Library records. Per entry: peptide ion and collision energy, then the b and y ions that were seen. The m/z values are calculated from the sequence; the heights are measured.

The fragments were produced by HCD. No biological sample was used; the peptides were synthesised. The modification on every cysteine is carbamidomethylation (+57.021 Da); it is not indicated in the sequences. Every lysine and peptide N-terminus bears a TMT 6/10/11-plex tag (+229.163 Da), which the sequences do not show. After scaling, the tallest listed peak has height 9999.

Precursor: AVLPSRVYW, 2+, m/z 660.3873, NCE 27
m/z: 205.097 I: 2199 assignment: y1, m/z: 301.207 I: 6498 assignment: b1, m/z: 368.160 I: 4399 assignment: y2, m/z: 400.276 I: 6699 assignment: b2, m/z: 427.276 I: 6000 assignment: b6^2+, m/z: 476.811 I: 2800 assignment: b7^2+,
m/z: 513.360 I: 9999 assignment: b3, m/z: 558.342 I: 9301 assignment: b8^2+, m/z: 697.445 I: 900 assignment: b5, m/z: 807.415 I: 9301 assignment: y6, m/z: 920.499 I: 6699 assignment: y7, m/z: 1019.567 I: 7997 assignment: y8

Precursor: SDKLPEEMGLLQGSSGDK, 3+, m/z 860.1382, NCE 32
m/z: 317.202 I: 300 assignment: b1, m/z: 376.276 I: 4899 assignment: y1, m/z: 395.247 I: 600 assignment: b3^2+, m/z: 432.229 I: 1800 assignment: b2, m/z: 451.789 I: 1899 assignment: b4^2+, m/z: 454.238 I: 500 assignment: y7^2+,
m/z: 491.303 I: 700 assignment: y2, m/z: 548.324 I: 2199 assignment: y3, m/z: 564.837 I: 1999 assignment: b6^2+, m/z: 629.358 I: 3798 assignment: b7^2+, m/z: 635.356 I: 2400 assignment: y4, m/z: 694.878 I: 2400 assignment: b8^2+,
m/z: 722.388 I: 2099 assignment: y5, m/z: 723.389 I: 8197 assignment: b9^2+, m/z: 779.410 I: 8197 assignment: y6, m/z: 779.931 I: 9999 assignment: b10^2+, m/z: 789.487 I: 500 assignment: b3, m/z: 836.473 I: 6801 assignment: b11^2+,
m/z: 900.503 I: 3899 assignment: b12^2+, m/z: 902.571 I: 1300 assignment: b4, m/z: 907.468 I: 3701 assignment: y7, m/z: 929.013 I: 1000 assignment: b13^2+, m/z: 972.529 I: 700 assignment: b14^2+, m/z: 1020.552 I: 2300 assignment: y8,
m/z: 1074.093 I: 500 assignment: y16^2+, m/z: 1102.069 I: 600 assignment: b17^2+, m/z: 1190.658 I: 600 assignment: y10, m/z: 1558.855 I: 300 assignment: b10

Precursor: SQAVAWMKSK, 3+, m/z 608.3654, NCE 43
m/z: 317.202 I: 4699 assignment: b1, m/z: 376.276 I: 5200 assignment: y1, m/z: 410.786 I: 900 assignment: y3^2+, m/z: 445.261 I: 6899 assignment: b2, m/z: 463.308 I: 6498 assignment: y2, m/z: 476.307 I: 1300 assignment: y4^2+,
m/z: 516.298 I: 9999 assignment: b3, m/z: 569.346 I: 1800 assignment: y5^2+, m/z: 604.865 I: 1999 assignment: y6^2+, m/z: 615.366 I: 7997 assignment: b4, m/z: 654.399 I: 800 assignment: y7^2+, m/z: 680.894 I: 600 assignment: b8^2+,
m/z: 686.403 I: 7402 assignment: b5, m/z: 689.918 I: 1100 assignment: y8^2+, m/z: 724.410 I: 300 assignment: b9^2+, m/z: 753.947 I: 500 assignment: y9^2+, m/z: 820.566 I: 1800 assignment: y3, m/z: 872.483 I: 2400 assignment: b6,
m/z: 951.606 I: 1300 assignment: y4, m/z: 1003.523 I: 900 assignment: b7, m/z: 1137.685 I: 900 assignment: y5, m/z: 1208.723 I: 1000 assignment: y6, m/z: 1307.791 I: 300 assignment: y7

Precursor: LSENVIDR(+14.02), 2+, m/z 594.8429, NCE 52
m/z: 189.135 I: 9999 assignment: y1, m/z: 304.162 I: 800 assignment: y2, m/z: 343.254 I: 2199 assignment: b1, m/z: 417.246 I: 300 assignment: y3, m/z: 430.286 I: 1800 assignment: b2, m/z: 516.314 I: 200 assignment: y4,
m/z: 559.329 I: 3401 assignment: b3, m/z: 630.357 I: 300 assignment: y5, m/z: 673.372 I: 3701 assignment: b4, m/z: 772.440 I: 200 assignment: b5, m/z: 846.432 I: 200 assignment: y7

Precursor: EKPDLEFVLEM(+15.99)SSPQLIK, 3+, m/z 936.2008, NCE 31
m/z: 358.739 I: 250 assignment: b2^2+, m/z: 359.213 I: 125 assignment: b1, m/z: 376.276 I: 3625 assignment: y1, m/z: 414.281 I: 2624 assignment: y5^2+, m/z: 457.797 I: 375 assignment: y6^2+, m/z: 464.779 I: 3249 assignment: b4^2+,
m/z: 489.360 I: 2500 assignment: y2, m/z: 521.321 I: 250 assignment: b5^2+, m/z: 574.831 I: 125 assignment: y8^2+, m/z: 585.842 I: 1999 assignment: b6^2+, m/z: 602.444 I: 1999 assignment: y3, m/z: 659.376 I: 4751 assignment: b7^2+,
m/z: 708.911 I: 7997 assignment: b8^2+, m/z: 716.471 I: 500 assignment: b2, m/z: 730.502 I: 625 assignment: y4, m/z: 765.453 I: 5375 assignment: b9^2+, m/z: 827.555 I: 9999 assignment: y5, m/z: 829.974 I: 6874 assignment: b10^2+,
m/z: 903.492 I: 3125 assignment: b11^2+, m/z: 914.587 I: 2500 assignment: y6, m/z: 928.550 I: 750 assignment: b4, m/z: 947.008 I: 1750 assignment: b12^2+, m/z: 990.524 I: 1875 assignment: b13^2+, m/z: 1001.619 I: 2876 assignment: y7,
m/z: 1041.635 I: 250 assignment: b5, m/z: 1103.079 I: 750 assignment: b15^2+, m/z: 1148.655 I: 1250 assignment: y8, m/z: 1159.621 I: 500 assignment: b16^2+, m/z: 1170.677 I: 750 assignment: b6, m/z: 1216.163 I: 375 assignment: b17^2+,
m/z: 1277.697 I: 1250 assignment: y9, m/z: 1317.745 I: 1000 assignment: b7, m/z: 1390.781 I: 750 assignment: y10, m/z: 1416.814 I: 1500 assignment: b8, m/z: 1529.898 I: 875 assignment: b9, m/z: 1658.941 I: 500 assignment: b10,
m/z: 1879.045 I: 125 assignment: y14, m/z: 1980.040 I: 125 assignment: b13

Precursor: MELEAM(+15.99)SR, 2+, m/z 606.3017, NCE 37
m/z: 175.119 I: 5497 assignment: y1, m/z: 262.151 I: 2800 assignment: y2, m/z: 361.211 I: 2700 assignment: b1, m/z: 480.223 I: 1300 assignment: y4, m/z: 490.253 I: 5200 assignment: b2, m/z: 603.337 I: 4199 assignment: b3,
m/z: 609.266 I: 200 assignment: y5, m/z: 722.350 I: 600 assignment: y6, m/z: 732.380 I: 9999 assignment: b4, m/z: 803.417 I: 7001 assignment: b5, m/z: 851.393 I: 500 assignment: y7, m/z: 950.452 I: 700 assignment: b6,
m/z: 1037.484 I: 400 assignment: b7